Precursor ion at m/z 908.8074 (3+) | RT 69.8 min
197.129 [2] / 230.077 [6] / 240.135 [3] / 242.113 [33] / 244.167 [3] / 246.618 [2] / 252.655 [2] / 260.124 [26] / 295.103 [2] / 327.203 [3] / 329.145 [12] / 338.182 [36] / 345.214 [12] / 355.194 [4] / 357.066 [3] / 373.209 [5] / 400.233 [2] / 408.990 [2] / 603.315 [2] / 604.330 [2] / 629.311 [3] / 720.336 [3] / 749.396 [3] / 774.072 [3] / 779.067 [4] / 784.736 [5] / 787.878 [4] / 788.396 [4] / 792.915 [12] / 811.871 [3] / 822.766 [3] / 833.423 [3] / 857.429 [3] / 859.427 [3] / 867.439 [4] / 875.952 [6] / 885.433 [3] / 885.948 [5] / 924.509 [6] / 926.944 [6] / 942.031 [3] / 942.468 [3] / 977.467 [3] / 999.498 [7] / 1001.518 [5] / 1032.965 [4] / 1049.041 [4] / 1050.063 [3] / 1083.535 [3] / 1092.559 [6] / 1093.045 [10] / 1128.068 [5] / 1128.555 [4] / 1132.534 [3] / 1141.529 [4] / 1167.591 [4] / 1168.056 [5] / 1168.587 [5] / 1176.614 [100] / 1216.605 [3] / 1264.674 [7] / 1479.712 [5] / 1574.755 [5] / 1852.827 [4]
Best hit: TSAIPASVNLADSRTPAAAAAMNLASPR (confidence 90%)
Modified residues: none
Molecular formula: C114H194N36O39S
Calculated mass: 2723.4025 Da
Explained intensity: 53%
Backbone bonds with an ion: 11 of 27
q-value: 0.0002
Source protein: Serine/arginine repetitive matrix protein 2 (Srrm2, Q8BTI8)
Residues: 2199-2226
Measured neutral mass: 2723.400 Da
Marked peaks: 240.135 int(PAA); 242.113 b3-H2O; 260.124 b3; 327.203 int(VNL); 345.214 a4; 355.194 b4-H2O; 373.209 b4; 749.396 y15^2+; 788.396 y7; 792.915 y16^2+; 885.948 y18^2+; 999.498 y20^2+; 1001.518 y10; 1049.041 y21^2+; 1092.559 y22^2+; 1128.068 y23^2+; 1167.591 y24-H2O^2+; 1176.614 y24^2+

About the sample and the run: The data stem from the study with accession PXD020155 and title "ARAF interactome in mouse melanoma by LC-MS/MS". The sample comes from Mus musculus. The sample: strain: NRAS-mutated mouse melanoma cells; material: cultured melanoma cells; medium: HAM F-12 with 10% fetal bovine serum; extract: anti-ARAF immunoprecipitation, on-bead tryptic digest. Proteins were proteolysed with trypsin. Run on Q Exactive HF-X, fragmented with HCD.